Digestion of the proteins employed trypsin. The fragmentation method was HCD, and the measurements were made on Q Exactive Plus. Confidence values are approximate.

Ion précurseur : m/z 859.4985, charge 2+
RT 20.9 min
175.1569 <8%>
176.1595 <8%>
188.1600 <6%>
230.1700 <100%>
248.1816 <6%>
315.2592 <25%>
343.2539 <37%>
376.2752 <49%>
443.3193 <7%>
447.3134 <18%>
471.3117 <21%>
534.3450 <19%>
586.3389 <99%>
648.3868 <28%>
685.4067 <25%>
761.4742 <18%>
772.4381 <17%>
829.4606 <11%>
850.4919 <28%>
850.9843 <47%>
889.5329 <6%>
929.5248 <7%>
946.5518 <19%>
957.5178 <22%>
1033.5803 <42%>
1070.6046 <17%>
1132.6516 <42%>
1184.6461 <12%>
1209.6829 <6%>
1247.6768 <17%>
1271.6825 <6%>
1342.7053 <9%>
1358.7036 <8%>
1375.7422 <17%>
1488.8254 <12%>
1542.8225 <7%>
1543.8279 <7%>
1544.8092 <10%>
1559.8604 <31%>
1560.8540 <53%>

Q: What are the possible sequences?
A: [TMT6plex]-LQDVSGQLNSAK[TMT6plex]
Reliability: 0.99
Also possible: none

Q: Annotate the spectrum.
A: 230.1700 intact tag, 315.2592 a1, 343.2539 b1, 376.2752 y1, 443.3193 a2, 447.3134 y2, 471.3117 b2, 534.3450 y3, 586.3389 b3, 648.3868 y4, 685.4067 b4, 761.4742 y5, 772.4381 b5, 829.4606 b6, 850.4919 precursor-H2O++, 850.9843 precursor-NH3++, 889.5329 y6, 929.5248 y7-NH3, 946.5518 y7, 957.5178 b7, 1033.5803 y8, 1070.6046 b8, 1132.6516 y9, 1184.6461 b9, 1247.6768 y10, 1271.6825 b10, 1342.7053 b11, 1358.7036 y11-NH3, 1375.7422 y11